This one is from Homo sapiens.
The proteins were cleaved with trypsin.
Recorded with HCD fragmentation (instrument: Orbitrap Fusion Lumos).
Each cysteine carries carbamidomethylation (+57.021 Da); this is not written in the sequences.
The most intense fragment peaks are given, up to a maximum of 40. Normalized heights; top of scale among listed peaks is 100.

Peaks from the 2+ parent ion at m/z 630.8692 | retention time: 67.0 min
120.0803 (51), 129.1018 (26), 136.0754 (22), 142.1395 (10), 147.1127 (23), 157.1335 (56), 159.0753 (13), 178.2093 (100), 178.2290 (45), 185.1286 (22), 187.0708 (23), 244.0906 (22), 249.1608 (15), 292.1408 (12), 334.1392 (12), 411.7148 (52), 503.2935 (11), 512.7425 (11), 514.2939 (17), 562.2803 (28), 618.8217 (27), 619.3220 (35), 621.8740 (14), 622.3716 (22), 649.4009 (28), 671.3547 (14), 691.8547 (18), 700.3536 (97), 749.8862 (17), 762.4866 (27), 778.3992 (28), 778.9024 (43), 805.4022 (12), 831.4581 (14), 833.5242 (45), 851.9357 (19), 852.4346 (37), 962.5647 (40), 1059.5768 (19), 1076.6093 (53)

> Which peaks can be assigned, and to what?
120.0803 imm(F); 129.1018 y1-H2O; 147.1127 y1; 157.1335 a2; 185.1286 b2; 503.2935 internal K[GG]LF; 649.4009 y4; 762.4866 y5; 833.5242 y6; 962.5647 y7; 1059.5768 y8-NH3; 1076.6093 y8

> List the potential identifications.
ALNEALK[GG]LFK [high]

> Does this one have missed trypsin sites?
Zero.